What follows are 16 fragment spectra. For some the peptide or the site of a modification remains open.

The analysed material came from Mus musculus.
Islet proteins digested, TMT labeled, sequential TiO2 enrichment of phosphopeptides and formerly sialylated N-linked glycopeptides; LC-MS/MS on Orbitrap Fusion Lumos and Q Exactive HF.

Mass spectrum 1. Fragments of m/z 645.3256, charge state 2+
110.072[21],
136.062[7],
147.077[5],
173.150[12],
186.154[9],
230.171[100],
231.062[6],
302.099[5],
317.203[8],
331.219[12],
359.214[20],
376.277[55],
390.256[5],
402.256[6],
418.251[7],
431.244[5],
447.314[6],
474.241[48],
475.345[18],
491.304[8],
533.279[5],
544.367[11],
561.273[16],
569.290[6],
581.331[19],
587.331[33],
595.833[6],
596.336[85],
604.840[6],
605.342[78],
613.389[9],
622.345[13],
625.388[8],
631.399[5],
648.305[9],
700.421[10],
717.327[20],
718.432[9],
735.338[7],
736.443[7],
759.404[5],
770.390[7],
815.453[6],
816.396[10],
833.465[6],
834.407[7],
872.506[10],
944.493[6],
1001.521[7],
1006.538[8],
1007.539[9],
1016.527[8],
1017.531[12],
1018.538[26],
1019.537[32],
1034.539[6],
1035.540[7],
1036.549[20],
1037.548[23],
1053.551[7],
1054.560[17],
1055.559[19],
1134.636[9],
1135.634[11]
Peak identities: 230.17 [intact tag]; 331.22 [a1]; 359.21 [b1]; 376.28 [y1]; 474.24 [b2]; 475.35 [y2]; 533.28 [a3]; 544.37 [y3-H3PO4]; 561.27 [b3]; 596.34 [precursor-H3PO4²⁺]; 631.40 [y4-H3PO4]; 648.31 [b4]; 717.33 [b5-H3PO4]; 718.43 [y5-H3PO4]; 833.47 [y6-H3PO4]
Candidates, best first: {"[TMT6plex]-EDSSS[Phospho]VK[TMT6plex]": 0.95}
Molecular formula: C45[13C]8H91N10[15N]2O22P
Theoretical neutral mass: 1288.6318 Da
Bond coverage: 6 of 6

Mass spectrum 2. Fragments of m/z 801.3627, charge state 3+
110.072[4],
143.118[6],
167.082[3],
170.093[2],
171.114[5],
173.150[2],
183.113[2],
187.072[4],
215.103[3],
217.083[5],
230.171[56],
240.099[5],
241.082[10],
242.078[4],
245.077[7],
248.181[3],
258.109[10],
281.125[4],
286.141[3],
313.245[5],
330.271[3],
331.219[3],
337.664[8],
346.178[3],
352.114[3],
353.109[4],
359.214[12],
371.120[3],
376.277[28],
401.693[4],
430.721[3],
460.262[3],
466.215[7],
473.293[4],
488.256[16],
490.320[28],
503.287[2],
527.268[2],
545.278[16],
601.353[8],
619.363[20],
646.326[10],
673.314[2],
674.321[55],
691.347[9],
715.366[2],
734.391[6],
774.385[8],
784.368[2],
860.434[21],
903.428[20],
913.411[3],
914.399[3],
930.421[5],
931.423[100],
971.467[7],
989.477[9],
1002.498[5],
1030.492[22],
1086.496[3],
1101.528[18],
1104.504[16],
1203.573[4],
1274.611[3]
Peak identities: 143.12 [internal VA-CO]; 171.11 [internal VA]; 187.07 [internal EG]; 215.10 [internal VD]; 217.08 [internal DE-CO]; 230.17 [intact tag]; 240.10 [internal EQ-H2O]; 245.08 [internal DE]; 258.11 [internal EQ]; 286.14 [internal AVD]; 331.22 [a1]; 359.21 [b1]; 376.28 [y1]; 430.72 [y6-H3PO4²⁺]; 460.26 [a2]; 473.29 [y2-NH3]; 488.26 [b2]; 490.32 [y2]; 527.27 [b3-H2O]; 545.28 [b3]; 601.35 [y3-H2O]; 619.36 [y3]; 646.33 [a4]; 674.32 [b4]; 734.39 [y4]; 784.37 [b5-H2O]; 860.43 [y6-H3PO4]; 903.43 [a6]; 913.41 [b6-H2O]; 914.40 [b6-NH3]; 931.42 [b6]; 989.48 [y7-H3PO4]; 1002.50 [a7]; 1030.49 [b7]; 1101.53 [b8]; 1104.50 [y8-H3PO4]; 1203.57 [y9-H3PO4]; 1274.61 [y10-H3PO4]
Candidates, best first: {"[TMT6plex]-EEGEQEVAVDEGS[Phospho]DENK[TMT6plex]": 0.99}
Molecular formula: C89[13C]8H155N22[15N]2O44P
Theoretical neutral mass: 2401.0576 Da
Bond coverage: 11 of 16

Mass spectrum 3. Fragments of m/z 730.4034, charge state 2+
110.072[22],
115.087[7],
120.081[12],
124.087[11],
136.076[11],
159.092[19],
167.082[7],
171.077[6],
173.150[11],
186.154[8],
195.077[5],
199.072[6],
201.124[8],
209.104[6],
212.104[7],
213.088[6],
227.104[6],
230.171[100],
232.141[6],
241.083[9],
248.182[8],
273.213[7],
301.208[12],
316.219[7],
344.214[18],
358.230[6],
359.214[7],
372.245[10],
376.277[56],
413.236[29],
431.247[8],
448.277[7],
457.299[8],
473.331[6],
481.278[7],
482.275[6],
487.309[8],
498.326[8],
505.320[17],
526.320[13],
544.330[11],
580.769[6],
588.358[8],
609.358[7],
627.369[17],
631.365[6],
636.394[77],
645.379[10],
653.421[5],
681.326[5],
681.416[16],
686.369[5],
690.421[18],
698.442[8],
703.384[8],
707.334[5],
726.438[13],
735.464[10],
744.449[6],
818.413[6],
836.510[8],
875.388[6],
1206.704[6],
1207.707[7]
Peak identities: 136.08 [immonium Y]; 230.17 [intact tag]; 316.22 [a1]; 344.21 [b1]; 376.28 [y1]; 413.24 [b2-H3PO4]; 526.32 [b3-H3PO4]; 627.37 [b4-H3PO4]; 636.39 [y3]; 681.42 [precursor-H3PO4²⁺]; 707.33 [b4-H2O]; 726.44 [b5-H3PO4]; 735.46 [y4]; 836.51 [y5]
Candidates, best first: {"[TMT6plex]-NS[Phospho]ITVPYK[TMT6plex]": 0.85, "[TMT6plex]-NSIT[Phospho]VPYK[TMT6plex]": 0.15}
Molecular formula: C58[13C]8H109N12[15N]2O20P
Theoretical neutral mass: 1458.7889 Da
Bond coverage: 5 of 7

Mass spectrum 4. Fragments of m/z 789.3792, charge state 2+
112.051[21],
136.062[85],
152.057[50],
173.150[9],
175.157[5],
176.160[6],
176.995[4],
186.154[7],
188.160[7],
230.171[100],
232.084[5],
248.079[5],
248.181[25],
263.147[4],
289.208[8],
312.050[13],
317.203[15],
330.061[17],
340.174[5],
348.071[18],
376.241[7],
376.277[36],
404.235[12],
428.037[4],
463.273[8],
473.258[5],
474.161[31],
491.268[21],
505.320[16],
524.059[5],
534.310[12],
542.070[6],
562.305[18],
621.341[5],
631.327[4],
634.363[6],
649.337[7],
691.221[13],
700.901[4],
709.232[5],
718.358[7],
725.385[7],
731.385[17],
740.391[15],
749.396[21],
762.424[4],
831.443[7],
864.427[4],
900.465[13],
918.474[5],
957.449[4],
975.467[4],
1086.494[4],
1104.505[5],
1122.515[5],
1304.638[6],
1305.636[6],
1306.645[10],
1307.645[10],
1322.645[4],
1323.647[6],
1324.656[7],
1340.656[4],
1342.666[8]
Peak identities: 230.17 [intact tag]; 289.21 [a1]; 317.20 [b1]; 376.24 [a2]; 376.28 [y1]; 404.24 [b2]; 463.27 [a3]; 473.26 [b3-H2O]; 491.27 [b3]; 505.32 [y2]; 534.31 [a4]; 562.31 [b4]; 621.34 [a5]; 631.33 [b5-H2O]; 634.36 [y3]; 649.34 [b5]; 718.36 [b6-H3PO4]; 740.39 [precursor-H3PO4²⁺]; 762.42 [y4]; 831.44 [y5-H3PO4]; 918.47 [y6-H3PO4]; 975.47 [b8-H3PO4]; 1104.51 [b9-H3PO4]
Candidates, best first: {"[TMT6plex]-SSSASS[Phospho]QEEK[TMT6plex]": 0.98}
Molecular formula: C55[13C]8H107N14[15N]2O28P
Theoretical neutral mass: 1576.7387 Da
Bond coverage: 9 of 9

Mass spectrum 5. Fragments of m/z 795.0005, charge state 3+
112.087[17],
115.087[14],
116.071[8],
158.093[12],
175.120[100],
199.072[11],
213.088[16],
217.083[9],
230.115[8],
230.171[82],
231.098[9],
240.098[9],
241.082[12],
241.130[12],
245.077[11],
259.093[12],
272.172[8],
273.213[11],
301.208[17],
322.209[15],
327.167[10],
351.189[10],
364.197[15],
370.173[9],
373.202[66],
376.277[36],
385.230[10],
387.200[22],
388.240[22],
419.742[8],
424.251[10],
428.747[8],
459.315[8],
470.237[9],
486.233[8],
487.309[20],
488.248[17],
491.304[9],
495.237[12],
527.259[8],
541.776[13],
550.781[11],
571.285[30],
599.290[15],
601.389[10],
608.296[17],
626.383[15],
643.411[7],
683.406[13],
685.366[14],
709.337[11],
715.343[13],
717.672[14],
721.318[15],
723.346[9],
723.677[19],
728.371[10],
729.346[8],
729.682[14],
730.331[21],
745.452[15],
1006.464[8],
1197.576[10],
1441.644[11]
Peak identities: none
Candidates, best first: unknown

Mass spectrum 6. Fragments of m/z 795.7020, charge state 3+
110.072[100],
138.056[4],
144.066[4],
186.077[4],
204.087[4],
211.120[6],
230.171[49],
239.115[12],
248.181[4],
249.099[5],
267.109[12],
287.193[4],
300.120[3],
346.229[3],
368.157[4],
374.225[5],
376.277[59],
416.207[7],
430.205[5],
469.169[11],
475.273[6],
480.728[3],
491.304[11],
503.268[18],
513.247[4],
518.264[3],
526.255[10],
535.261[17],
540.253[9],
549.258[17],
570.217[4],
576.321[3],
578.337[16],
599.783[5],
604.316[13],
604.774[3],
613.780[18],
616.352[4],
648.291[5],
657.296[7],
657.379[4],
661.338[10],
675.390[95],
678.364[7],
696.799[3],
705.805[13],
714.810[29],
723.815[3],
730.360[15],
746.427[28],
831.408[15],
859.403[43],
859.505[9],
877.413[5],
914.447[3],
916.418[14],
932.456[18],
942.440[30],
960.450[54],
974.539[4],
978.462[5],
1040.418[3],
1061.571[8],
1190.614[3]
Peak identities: 110.07 [immonium H]; 211.12 [internal TH-CO]; 230.17 [intact tag]; 239.12 [internal TH]; 249.10 [internal HE-H2O]; 267.11 [internal HE]; 287.19 [b1]; 300.12 [internal PSD]; 346.23 [a2]; 368.16 [internal ETH]; 374.23 [b2]; 376.28 [y1]; 469.17 [internal HESD]; 475.27 [a3]; 491.30 [y2]; 503.27 [b3]; 549.26 [b9-H3PO4²⁺]; 576.32 [a4]; 578.34 [y3]; 604.32 [b4]; 613.78 [b10-H3PO4²⁺]; 657.30 [b11-H3PO4²⁺]; 657.38 [y4-H2O]; 661.34 [b5]; 675.39 [y4]; 714.81 [b12-H3PO4²⁺]; 730.36 [b6-H3PO4]; 746.43 [y5]; 859.40 [b7-H3PO4]; 859.51 [y6]; 960.45 [b8-H3PO4]; 974.54 [y7]; 1040.42 [b8-H2O]; 1061.57 [y8]; 1190.61 [y9]
Candidates, best first: {"[TMT6plex]-GSETGS[Phospho]ETHESDLAPSDK[TMT6plex]": 0.95, "[TMT6plex]-GSETGSET[Phospho]HESDLAPSDK[TMT6plex]": 0.05}
Molecular formula: C89[13C]8H156N23[15N]2O42P
Theoretical neutral mass: 2384.0786 Da
Bond coverage: 14 of 17

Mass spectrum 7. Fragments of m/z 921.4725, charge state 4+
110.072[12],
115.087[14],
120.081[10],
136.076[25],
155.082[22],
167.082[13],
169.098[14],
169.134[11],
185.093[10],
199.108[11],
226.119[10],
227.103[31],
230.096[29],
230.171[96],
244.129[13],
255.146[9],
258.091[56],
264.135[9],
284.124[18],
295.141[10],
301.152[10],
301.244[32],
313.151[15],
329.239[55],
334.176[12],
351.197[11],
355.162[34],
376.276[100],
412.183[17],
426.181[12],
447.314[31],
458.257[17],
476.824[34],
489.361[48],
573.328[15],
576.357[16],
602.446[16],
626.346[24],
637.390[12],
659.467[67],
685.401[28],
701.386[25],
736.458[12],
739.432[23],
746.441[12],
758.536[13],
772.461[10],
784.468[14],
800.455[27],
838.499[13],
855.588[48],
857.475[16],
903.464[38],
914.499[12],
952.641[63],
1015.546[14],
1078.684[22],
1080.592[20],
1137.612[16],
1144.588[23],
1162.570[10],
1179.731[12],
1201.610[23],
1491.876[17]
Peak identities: 155.08 [internal GP]; 167.08 [internal PS-H2O]; 169.10 [internal PA]; 185.09 [internal PS]; 199.11 [internal PE-CO]; 227.10 [internal PE]; 230.10 [internal PC[Carbamidomethyl]-CO]; 230.17 [intact tag]; 258.09 [internal PC[Carbamidomethyl]]; 284.12 [internal EGP]; 295.14 [internal PSQ-H2O]; 301.24 [a1]; 313.15 [internal PSQ]; 329.24 [b1]; 355.16 [internal PEQ]; 376.28 [y1]; 412.18 [internal GPEQ]; 426.18 [internal PAPC[Carbamidomethyl]]; 476.82 [y7²⁺]; 489.36 [y2]; 573.33 [b3]; 602.45 [y3]; 637.39 [b5-CH4SO]; 659.47 [y4]; 701.39 [b5]; 736.46 [b6-CH4SO]; 746.44 [y13-H3PO4²⁺]; 758.54 [y5]; 772.46 [a6]; 800.46 [b6]; 855.59 [y6]; 857.48 [b7]; 914.50 [b8]; 952.64 [y7]; 1015.55 [b9]; 1078.68 [y9-H3PO4]; 1080.59 [b10-CH4SO]; 1137.61 [b11-CH4SO]; 1144.59 [b10]; 1179.73 [y10-H3PO4]; 1201.61 [b11]; 1491.88 [y13-H3PO4]
Candidates, best first: {"[TMT6plex]-VPM[Oxidation]AGVGGTEGPEQLPAPC[Carbamidomethyl]PSQTGS[Phospho]PPVGLIK[TMT6plex]": 0.95}
Molecular formula: C152[13C]8H263N38[15N]2O52PS2
Theoretical neutral mass: 3681.8553 Da
Bond coverage: 16 of 31

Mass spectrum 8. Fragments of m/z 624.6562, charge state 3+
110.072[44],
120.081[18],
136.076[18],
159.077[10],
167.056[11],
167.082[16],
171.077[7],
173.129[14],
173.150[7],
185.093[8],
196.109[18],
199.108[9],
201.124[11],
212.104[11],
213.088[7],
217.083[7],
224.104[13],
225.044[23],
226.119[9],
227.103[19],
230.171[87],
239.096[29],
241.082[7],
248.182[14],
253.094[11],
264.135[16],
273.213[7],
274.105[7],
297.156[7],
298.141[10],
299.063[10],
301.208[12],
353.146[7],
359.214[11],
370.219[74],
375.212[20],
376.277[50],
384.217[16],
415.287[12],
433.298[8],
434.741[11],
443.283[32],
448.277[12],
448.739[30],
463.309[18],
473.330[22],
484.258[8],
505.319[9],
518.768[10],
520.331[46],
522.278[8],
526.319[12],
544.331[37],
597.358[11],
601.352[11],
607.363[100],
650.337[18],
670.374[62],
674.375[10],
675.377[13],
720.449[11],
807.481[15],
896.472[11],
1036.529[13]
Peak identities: 230.17 [intact tag]; 298.14 [internal PEA]; 376.28 [y1]; 415.29 [a3]; 443.28 [b3]; 463.31 [y2]; 520.33 [y3]; 526.32 [b4-H2O]; 544.33 [b4]; 601.35 [b5]; 607.36 [y4]; 670.37 [b6-H3PO4]; 720.45 [y5]; 807.48 [y6]; 896.47 [b8-H3PO4]
Candidates, best first: {"[TMT6plex]-GGVTGS[Phospho]PEASISGSK[TMT6plex]": 0.99}
Molecular formula: C70[13C]8H133N18[15N]2O30P
Theoretical neutral mass: 1870.9443 Da
Bond coverage: 9 of 14

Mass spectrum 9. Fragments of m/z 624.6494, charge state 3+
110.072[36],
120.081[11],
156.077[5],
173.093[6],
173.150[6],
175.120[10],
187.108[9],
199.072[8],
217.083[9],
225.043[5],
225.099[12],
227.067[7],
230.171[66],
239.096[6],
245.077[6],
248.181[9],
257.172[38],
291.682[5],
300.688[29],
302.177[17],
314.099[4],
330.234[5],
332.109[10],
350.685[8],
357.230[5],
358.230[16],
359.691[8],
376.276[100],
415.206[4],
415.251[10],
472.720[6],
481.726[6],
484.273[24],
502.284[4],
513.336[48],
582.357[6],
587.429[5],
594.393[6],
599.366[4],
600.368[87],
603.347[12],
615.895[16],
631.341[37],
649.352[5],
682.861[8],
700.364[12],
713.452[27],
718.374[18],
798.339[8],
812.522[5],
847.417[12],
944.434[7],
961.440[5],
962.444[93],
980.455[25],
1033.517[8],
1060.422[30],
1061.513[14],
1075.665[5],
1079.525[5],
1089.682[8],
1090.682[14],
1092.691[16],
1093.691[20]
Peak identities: 110.07 [immonium H]; 120.08 [immonium F]; 199.07 [internal SE-H2O]; 217.08 [internal SE]; 225.10 [internal SH]; 227.07 [internal ED-H2O]; 230.17 [intact tag]; 245.08 [internal ED]; 257.17 [y2²⁺]; 291.68 [y3-H2O²⁺]; 300.69 [y3²⁺]; 314.10 [internal SED-H2O]; 330.23 [a1]; 332.11 [internal SED]; 357.23 [y4²⁺]; 358.23 [b1]; 376.28 [y1]; 415.25 [b2]; 484.27 [b3-H3PO4]; 513.34 [y2]; 582.36 [y3-H2O]; 600.37 [y3]; 631.34 [b4-H3PO4]; 713.45 [y4]; 718.37 [b5-H3PO4]; 798.34 [b5-H2O]; 812.52 [y5]; 847.42 [b6-H3PO4]; 962.44 [b7-H3PO4]; 1060.42 [b7]; 1061.51 [b8-H3PO4]
Candidates, best first: {"[TMT6plex]-QGS[Phospho]FSEDVISHK[TMT6plex]": 0.70, "[TMT6plex]-QGSFS[Phospho]EDVISHK[TMT6plex]": 0.30}

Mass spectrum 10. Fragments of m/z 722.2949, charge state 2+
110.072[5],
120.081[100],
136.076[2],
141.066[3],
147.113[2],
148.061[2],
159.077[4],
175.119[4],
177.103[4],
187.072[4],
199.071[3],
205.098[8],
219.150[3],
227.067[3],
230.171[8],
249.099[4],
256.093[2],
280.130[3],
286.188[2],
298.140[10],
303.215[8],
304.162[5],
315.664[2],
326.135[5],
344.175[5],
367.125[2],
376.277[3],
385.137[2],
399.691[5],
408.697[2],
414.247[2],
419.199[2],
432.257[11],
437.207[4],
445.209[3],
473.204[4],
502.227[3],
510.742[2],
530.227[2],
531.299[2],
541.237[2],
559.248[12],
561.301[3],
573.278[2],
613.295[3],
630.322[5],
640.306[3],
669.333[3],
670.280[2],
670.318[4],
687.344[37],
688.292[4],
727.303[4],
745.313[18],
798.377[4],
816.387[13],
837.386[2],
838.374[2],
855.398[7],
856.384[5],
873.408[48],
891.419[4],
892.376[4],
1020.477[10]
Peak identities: none
Candidates, best first: no reliable match

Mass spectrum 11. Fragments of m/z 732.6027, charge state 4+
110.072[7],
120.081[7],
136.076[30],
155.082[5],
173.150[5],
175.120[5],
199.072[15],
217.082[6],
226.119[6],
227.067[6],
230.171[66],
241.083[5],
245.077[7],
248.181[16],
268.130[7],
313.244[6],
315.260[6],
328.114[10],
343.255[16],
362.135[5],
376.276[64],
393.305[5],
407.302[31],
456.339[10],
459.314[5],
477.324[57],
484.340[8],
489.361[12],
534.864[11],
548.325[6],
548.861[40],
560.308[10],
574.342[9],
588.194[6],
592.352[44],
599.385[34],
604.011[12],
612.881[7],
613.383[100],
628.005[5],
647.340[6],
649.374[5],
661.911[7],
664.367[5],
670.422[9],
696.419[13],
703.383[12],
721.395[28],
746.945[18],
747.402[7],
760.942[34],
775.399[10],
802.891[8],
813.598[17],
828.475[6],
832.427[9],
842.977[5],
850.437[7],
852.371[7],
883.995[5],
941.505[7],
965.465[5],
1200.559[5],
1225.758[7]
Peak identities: 136.08 [immonium Y]; 155.08 [internal PG]; 199.07 [internal DT-H2O]; 217.08 [internal DT]; 227.07 [internal DE-H2O]; 230.17 [intact tag]; 245.08 [internal DE]; 315.26 [a1]; 343.26 [b1]; 376.28 [y1]; 407.30 [b3²⁺]; 456.34 [b2]; 459.31 [y2-H2O]; 477.32 [y2]; 484.34 [b5²⁺]; 548.86 [b6²⁺]; 574.34 [y3-H2O]; 592.35 [y3]; 613.38 [b7²⁺]; 661.91 [b8²⁺]; 696.42 [b9-H3PO4²⁺]; 703.38 [y4-H2O]; 721.40 [y4]; 760.94 [b10-H3PO4²⁺]; 813.60 [b3]; 832.43 [y5-H2O]; 850.44 [y5]; 965.47 [y6]; 1225.76 [b7]
Candidates, best first: {"[TMT6plex]-LLK[TMT6plex]PGEEPS[Phospho]EYT[Phospho]DEEDTK[TMT6plex]": 0.55, "[TMT6plex]-LLK[TMT6plex]PGEEPS[Phospho]EY[Phospho]TDEEDTK[TMT6plex]": 0.40}

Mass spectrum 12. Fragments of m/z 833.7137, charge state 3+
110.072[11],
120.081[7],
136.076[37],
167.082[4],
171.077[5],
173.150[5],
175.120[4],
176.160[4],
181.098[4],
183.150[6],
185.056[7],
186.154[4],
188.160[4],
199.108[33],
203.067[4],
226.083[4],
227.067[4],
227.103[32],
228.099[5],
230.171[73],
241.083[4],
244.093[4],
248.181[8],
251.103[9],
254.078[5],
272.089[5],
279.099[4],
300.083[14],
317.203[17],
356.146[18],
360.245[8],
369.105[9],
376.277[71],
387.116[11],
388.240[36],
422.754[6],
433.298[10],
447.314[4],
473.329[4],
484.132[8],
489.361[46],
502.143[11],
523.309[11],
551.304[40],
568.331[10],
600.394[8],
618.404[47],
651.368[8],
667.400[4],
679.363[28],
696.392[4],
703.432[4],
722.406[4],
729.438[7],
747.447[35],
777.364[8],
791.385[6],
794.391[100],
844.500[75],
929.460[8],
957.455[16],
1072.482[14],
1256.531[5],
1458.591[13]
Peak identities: 136.08 [immonium Y]; 185.06 [internal DS-H2O]; 199.11 [internal PE-CO]; 203.07 [internal DS]; 227.10 [internal PE]; 230.17 [intact tag]; 244.09 [internal QD]; 251.10 [internal DY-CO]; 279.10 [internal DY]; 317.20 [b1]; 356.15 [internal PEE]; 360.25 [a2]; 376.28 [y1]; 388.24 [b2]; 422.75 [y5²⁺]; 489.36 [y2]; 523.31 [a3]; 551.30 [b3]; 600.39 [y3-H2O]; 618.40 [y3]; 651.37 [a4]; 679.36 [b4]; 729.44 [y4-H2O]; 747.45 [y4]; 777.36 [b5-NH3]; 794.39 [b5]; 844.50 [y5]; 929.46 [a6]; 957.46 [b6]; 1072.48 [b7]; 1256.53 [b9-H3PO4]; 1458.59 [b11-H3PO4]
Candidates, best first: {"[TMT6plex]-SAYQDYDS[Phospho]DSDVPEELK[TMT6plex]": 0.60, "[TMT6plex]-SAYQDYDSDS[Phospho]DVPEELK[TMT6plex]": 0.35}

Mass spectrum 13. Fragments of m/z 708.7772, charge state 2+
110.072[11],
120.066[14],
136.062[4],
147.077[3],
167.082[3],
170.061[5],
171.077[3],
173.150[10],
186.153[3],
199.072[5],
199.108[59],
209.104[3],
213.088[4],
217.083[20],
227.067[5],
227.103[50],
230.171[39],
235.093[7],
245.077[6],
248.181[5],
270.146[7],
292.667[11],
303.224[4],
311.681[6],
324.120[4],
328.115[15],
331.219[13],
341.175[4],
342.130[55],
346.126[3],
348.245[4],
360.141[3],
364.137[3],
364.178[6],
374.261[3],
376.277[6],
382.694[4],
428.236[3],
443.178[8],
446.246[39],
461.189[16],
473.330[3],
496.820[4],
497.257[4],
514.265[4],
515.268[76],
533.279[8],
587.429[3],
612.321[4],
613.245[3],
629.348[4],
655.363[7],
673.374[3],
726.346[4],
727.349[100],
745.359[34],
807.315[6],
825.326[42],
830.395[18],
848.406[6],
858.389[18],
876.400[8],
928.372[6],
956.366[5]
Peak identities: 120.07 [y1]; 199.11 [internal PE-CO]; 213.09 [internal PD]; 217.08 [y2-H2O]; 227.07 [internal ED-H2O]; 227.10 [internal PE]; 230.17 [intact tag]; 235.09 [y2]; 245.08 [internal ED]; 303.22 [a1]; 324.12 [internal PED-H2O]; 331.22 [b1]; 342.13 [internal PED]; 346.13 [y3-H2O]; 364.14 [y3]; 428.24 [b2-H2O]; 443.18 [y4-H2O]; 446.25 [b2]; 461.19 [y4]; 515.27 [b3-H3PO4]; 612.32 [b4-H3PO4]; 613.25 [b3]; 727.35 [b5-H3PO4]; 807.32 [b5-H2O]; 825.33 [b5]; 858.39 [b6-H3PO4]; 928.37 [a6]; 956.37 [b6]
Candidates, best first: {"[TMT6plex]-TDS[Phospho]PDMPEDT": 0.99}
Molecular formula: C51[13C]4H87N11[15N]O27PS
Theoretical neutral mass: 1415.5366 Da
Bond coverage: 8 of 9

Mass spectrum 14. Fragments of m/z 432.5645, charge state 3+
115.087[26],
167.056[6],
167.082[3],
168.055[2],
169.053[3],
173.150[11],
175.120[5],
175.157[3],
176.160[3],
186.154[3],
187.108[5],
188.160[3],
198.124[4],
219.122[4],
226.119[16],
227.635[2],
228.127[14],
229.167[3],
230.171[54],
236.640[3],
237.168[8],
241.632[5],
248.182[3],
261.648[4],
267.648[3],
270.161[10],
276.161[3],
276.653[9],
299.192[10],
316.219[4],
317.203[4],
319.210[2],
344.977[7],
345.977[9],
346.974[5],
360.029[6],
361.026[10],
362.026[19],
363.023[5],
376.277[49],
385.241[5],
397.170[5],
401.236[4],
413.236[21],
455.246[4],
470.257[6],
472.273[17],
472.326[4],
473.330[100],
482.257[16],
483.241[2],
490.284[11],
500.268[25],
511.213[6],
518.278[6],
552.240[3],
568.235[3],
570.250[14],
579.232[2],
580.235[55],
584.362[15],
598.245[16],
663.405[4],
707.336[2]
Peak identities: 198.12 [internal PQ-CO]; 226.12 [internal PQ]; 230.17 [intact tag]; 237.17 [y2²⁺]; 376.28 [y1]; 397.17 [b1]; 413.24 [b2-H3PO4]; 473.33 [y2]; 500.27 [b3-H3PO4]; 511.21 [b2]; 570.25 [a3]; 580.24 [b3-H2O]; 584.36 [y3-NH3]; 598.25 [b3]
Candidates, best first: {"[TMT6plex]-S[Phospho]NSPQPK[TMT6plex]": 0.90, "[TMT6plex]-SNS[Phospho]PQPK[TMT6plex]": 0.05}
Molecular formula: C47[13C]8H93N12[15N]2O19P
Theoretical neutral mass: 1294.6688 Da
Bond coverage: 5 of 6

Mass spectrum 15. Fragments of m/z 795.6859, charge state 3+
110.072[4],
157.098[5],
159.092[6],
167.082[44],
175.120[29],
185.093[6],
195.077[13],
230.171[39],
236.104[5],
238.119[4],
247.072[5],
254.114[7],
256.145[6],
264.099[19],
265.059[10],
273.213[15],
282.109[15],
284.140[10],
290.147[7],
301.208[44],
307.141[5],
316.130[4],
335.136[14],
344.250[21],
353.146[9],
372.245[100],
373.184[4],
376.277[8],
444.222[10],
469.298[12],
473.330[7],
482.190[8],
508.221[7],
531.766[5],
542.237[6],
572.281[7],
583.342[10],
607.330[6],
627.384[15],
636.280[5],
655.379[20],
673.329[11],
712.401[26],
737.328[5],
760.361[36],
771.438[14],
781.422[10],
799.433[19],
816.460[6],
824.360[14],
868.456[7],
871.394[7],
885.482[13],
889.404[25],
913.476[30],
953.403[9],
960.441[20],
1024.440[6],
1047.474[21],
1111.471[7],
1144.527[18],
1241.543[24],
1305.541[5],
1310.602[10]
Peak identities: 157.10 [internal PS-CO]; 159.09 [immonium W]; 167.08 [internal PS-H2O]; 175.12 [y1]; 185.09 [internal PS]; 230.17 [intact tag]; 256.15 [internal PW-CO]; 265.06 [internal PS[Phospho]]; 273.21 [a1]; 284.14 [internal PW]; 290.15 [y2]; 301.21 [b1]; 344.25 [a2]; 372.25 [b2]; 373.18 [y3-CH4SO]; 444.22 [y4-CH4SO]; 469.30 [b3]; 508.22 [y4]; 542.24 [internal PWGSN]; 572.28 [y5-CH4SO]; 627.38 [a4]; 636.28 [y5]; 655.38 [b4]; 673.33 [y6-CH4SO]; 712.40 [b5]; 737.33 [y6]; 760.36 [y7-CH4SO]; 771.44 [a6]; 781.42 [b6-H2O]; 799.43 [b6]; 824.36 [y7]; 885.48 [a7]; 889.40 [y8-CH4SO]; 913.48 [b7]; 953.40 [y8]; 960.44 [y9-CH4SO]; 1024.44 [y9]; 1047.47 [y10-CH4SO]; 1111.47 [y10]; 1144.53 [y11-CH4SO]
Candidates, best first: {"[TMT6plex]-AAPWGSNPS[Phospho]PSAESTQAM[Oxidation]DR": 0.95}
Molecular formula: C93[13C]4H151N27[15N]O38PS
Theoretical neutral mass: 2384.0307 Da
Bond coverage: 16 of 19

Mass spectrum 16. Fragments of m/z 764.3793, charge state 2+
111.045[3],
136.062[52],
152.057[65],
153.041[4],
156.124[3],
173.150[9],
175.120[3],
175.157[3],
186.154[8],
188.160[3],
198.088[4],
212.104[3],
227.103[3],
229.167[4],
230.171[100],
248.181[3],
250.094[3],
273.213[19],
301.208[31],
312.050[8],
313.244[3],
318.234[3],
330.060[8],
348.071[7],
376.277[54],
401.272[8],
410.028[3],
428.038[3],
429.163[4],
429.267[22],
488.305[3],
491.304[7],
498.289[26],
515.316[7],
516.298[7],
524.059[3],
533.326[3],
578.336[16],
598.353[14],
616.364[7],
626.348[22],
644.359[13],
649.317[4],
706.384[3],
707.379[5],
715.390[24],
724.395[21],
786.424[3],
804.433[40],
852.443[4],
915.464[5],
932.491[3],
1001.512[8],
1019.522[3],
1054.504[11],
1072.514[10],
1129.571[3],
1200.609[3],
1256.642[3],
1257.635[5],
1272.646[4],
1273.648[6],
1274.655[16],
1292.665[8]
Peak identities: 227.10 [internal PE]; 230.17 [intact tag]; 273.21 [a1]; 301.21 [b1]; 376.28 [y1]; 401.27 [a2]; 429.16 [internal PESD]; 429.27 [b2]; 491.30 [y2]; 498.29 [b3-H3PO4]; 578.34 [y3]; 626.35 [b4-H3PO4]; 707.38 [y4]; 715.39 [precursor-H3PO4²⁺]; 786.42 [y5-H2O]; 804.43 [y5]; 852.44 [b6-H3PO4]; 915.46 [y6-NH3]; 932.49 [y6]; 1001.51 [y7-H3PO4]; 1054.50 [b8-H3PO4]; 1129.57 [y8-H3PO4]
Candidates, best first: {"[TMT6plex]-AQS[Phospho]QPESDK[TMT6plex]": 0.99}
Molecular formula: C55[13C]8H105N14[15N]2O25P
Theoretical neutral mass: 1526.7383 Da
Bond coverage: 8 of 8